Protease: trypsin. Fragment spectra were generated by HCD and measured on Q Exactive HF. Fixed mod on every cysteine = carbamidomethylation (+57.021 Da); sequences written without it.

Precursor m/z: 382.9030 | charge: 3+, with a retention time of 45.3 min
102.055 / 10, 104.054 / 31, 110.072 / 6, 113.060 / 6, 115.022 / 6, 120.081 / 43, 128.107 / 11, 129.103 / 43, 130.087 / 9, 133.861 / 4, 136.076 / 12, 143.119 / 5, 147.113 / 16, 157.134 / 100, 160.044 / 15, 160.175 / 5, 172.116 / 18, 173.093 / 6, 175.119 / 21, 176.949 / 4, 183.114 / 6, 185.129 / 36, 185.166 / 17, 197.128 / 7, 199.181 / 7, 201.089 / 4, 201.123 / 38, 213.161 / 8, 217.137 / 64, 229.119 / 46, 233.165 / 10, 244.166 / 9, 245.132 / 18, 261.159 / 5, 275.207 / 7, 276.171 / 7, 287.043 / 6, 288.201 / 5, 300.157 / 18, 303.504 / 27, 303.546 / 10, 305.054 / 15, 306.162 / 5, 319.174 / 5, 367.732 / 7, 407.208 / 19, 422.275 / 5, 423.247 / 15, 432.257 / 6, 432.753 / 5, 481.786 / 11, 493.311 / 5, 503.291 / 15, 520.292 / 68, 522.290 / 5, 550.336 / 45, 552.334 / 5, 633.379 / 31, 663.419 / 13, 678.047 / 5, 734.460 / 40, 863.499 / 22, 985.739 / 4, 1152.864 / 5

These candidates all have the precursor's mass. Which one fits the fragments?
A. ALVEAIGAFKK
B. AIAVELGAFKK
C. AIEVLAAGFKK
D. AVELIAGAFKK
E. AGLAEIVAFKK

A. Number of matched b and y ions: 12 for A, 8 for B, 8 for C, 8 for D and 4 for E.

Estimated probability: 0.99
Fragment ions: 102.055 is imm E; 120.081 is imm F; 129.103 is y(1)-H2O; 130.087 is y(1)-NH3; 147.113 is y(1); 157.134 is a(2); 185.129 is b(2); 275.207 is y(2); 300.157 is int(VEA); 367.732 is y(7)++; 422.275 is y(3); 423.247 is y(8)-H2O++; 432.257 is y(8)++; 481.786 is y(9)++; 493.311 is y(4); 550.336 is y(5); 663.419 is y(6); 734.460 is y(7); 863.499 is y(8)